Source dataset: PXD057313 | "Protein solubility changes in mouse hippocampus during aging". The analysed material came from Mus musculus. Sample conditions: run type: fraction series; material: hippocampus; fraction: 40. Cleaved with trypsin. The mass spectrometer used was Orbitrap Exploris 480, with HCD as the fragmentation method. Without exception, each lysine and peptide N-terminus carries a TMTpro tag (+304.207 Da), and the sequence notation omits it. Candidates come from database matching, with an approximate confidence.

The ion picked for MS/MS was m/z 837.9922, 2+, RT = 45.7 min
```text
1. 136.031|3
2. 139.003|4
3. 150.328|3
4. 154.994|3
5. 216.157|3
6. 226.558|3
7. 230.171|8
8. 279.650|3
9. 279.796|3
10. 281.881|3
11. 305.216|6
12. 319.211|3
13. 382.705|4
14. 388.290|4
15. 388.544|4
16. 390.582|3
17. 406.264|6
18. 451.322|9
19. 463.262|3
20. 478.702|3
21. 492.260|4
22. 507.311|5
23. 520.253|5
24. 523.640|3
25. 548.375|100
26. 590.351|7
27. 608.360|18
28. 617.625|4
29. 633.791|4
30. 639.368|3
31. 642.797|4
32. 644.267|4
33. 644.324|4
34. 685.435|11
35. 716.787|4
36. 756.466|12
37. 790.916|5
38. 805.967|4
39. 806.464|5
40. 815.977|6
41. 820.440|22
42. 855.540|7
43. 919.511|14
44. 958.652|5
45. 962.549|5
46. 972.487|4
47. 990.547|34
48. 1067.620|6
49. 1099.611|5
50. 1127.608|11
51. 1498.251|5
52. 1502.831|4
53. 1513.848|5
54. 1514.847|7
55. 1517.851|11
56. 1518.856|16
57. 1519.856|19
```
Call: TTTPDVAHPK
Certainty: confident, 99%
PTMs: only the fixed ones; Formula: C62[13C]14H125N15[15N]4O22; Calculated mass: 1673.9598 Da; Matched intensity: 60%; Bond coverage: 8 of 9; From protein: Oxidation resistance protein 1 (Oxr1, Q4KMM3); Position in protein: 174-183; Organism: Mus musculus; Measured neutral mass: 1673.970 Da
Peak labels: 451.322 y1 | 548.375 y2 | 685.435 y3 | 756.466 y4 | 855.540 y5 | 1067.620 y7 | 406.264 b1 | 507.311 b2 | 608.360 b3 | 820.440 b5 | 919.511 b6 | 990.547 b7 | 1127.608 b8 | 590.351 b3-H2O | 962.549 a7 | 1099.611 a8 | 520.253 PDVAH internal | 305.216 intact tag